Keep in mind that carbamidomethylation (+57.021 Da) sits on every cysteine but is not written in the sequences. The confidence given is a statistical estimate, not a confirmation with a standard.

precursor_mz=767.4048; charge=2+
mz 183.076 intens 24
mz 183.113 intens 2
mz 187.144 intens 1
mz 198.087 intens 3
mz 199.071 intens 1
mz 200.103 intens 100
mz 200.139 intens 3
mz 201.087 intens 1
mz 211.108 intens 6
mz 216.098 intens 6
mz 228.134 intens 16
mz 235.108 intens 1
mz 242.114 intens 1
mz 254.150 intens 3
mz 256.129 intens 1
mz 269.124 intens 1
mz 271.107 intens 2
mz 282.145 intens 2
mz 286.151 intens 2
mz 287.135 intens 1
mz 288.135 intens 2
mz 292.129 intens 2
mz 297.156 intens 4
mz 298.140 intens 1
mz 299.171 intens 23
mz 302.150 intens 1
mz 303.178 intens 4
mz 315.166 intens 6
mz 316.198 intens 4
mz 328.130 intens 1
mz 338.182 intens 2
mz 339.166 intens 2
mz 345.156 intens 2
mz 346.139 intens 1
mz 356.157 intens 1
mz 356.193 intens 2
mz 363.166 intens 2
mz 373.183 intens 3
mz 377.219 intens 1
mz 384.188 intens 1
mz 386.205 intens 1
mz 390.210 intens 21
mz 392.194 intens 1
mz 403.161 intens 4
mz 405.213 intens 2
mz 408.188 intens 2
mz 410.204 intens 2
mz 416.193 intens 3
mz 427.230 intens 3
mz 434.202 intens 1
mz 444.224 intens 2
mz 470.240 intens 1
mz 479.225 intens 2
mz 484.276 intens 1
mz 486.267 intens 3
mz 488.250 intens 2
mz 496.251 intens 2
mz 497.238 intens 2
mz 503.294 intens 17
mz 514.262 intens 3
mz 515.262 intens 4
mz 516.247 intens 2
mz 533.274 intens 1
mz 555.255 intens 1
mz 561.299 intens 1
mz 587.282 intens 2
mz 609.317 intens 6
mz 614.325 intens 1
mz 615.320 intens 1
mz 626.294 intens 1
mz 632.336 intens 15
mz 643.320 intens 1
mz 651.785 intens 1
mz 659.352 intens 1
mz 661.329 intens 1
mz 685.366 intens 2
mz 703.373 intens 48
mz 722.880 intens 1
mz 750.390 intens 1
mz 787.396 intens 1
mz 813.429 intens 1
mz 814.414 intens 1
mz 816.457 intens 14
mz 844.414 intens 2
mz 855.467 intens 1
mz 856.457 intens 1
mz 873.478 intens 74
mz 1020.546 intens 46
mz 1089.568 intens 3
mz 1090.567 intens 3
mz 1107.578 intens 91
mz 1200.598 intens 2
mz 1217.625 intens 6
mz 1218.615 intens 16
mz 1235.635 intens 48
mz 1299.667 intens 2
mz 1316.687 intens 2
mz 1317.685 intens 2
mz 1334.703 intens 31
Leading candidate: AQVQSFGIAEISQR
Chance of being right: 0.99
Monoisotopic mass: 1532.7947 Da
Error: +0.2 ppm
Explained intensity: 89%
Bond coverage: 11 of 13
Protein: chitin synthase (CTHT_0030070, G0S3N9)
Peak identities: 200.10 b2, 1107.58 y10, 873.48 y8, 1235.64 y11, 703.37 y6, 1020.55 y9, 1334.70 y12, 183.08 b2-NH3, 299.17 b3, 390.21 y3, 503.29 y4, 228.13 internal QV, 1218.62 y11-NH3, 632.34 y5, 816.46 y7, 1217.63 y11-H2O, 609.32 y11-H2O^2, 315.17 internal VQS, 216.10 internal QS, 297.16 internal VQS-H2O, 303.18 y2, 1090.57 y10-H2O iso1, 1089.57 y10-H2O, 373.18 y3-NH3, 427.23 b4, 514.26 b5, 198.09 internal QS-H2O, 200.14 internal QV-CO, 486.27 y4-NH3, 1317.69 y12-NH3, 356.19 internal QVQ, 345.16 internal QSF-H2O, 496.25 b5-H2O, 1316.69 y12-H2O, 282.15 b3-NH3, 410.20 b4-NH3, 292.13 internal SFG, 363.17 internal QSF, 286.15 y2-NH3, 685.37 y6-H2O, 497.24 b5-NH3, 405.21 internal SFGI, 614.33 y5-H2O, 235.11 internal SF, 722.88 y13-H2O^2, 856.46 y8-NH3, 855.47 y8-H2O, 643.32 b6-H2O, 201.09 internal AE, 814.41 b8-NH3, 813.43 b8-H2O, 661.33 b6

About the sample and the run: The biological source of the sample is Thermochaetoides thermophila. Experimental condition: material: purified mitochondrial complex I. Protease used: trypsin. Note that the data were acquired on Orbitrap Fusion Lumos with HCD fragmentation.